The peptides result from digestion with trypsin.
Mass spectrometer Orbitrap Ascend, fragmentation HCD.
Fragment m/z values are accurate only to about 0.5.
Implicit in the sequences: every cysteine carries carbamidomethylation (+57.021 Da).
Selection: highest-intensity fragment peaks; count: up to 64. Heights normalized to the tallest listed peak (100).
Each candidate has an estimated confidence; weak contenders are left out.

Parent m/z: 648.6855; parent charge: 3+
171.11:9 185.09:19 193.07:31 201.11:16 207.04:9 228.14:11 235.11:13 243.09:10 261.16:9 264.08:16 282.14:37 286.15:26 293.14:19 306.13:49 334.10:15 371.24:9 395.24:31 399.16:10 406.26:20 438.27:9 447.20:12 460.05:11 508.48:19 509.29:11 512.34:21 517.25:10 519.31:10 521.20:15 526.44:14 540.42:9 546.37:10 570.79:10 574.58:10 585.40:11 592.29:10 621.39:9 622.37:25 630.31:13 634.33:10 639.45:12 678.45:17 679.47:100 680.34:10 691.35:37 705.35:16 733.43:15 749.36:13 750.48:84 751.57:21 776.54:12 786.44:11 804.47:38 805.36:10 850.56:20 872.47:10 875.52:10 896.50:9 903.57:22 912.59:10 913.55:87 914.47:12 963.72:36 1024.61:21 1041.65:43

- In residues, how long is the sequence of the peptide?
  Number of residues: 17.

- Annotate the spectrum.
  171.11 is b2, 185.09 is y1, 282.14 is y2, 286.15 is b3, 371.24 is a4, 395.24 is y3, 508.48 is y4, 570.79 is y10++, 622.37 is y5, 679.47 is y6, 680.34 is y6 isotope, 691.35 is b6, 733.43 is y7-NH3, 750.48 is y7, 751.57 is y7 isotope, 786.44 is b7-H2O, 804.47 is b7, 805.36 is b7 isotope, 896.50 is y8-NH3, 903.57 is b8, 913.55 is y8, 914.47 is y8 isotope, 1024.61 is y9-NH3, 1041.65 is y9

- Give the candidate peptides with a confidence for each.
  {"VADLYELVQYAGNIIPR(+10)": "99%"}

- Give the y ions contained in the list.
  y1, y2, y3, y4, y5, y6, y7, y8, y9 and y10.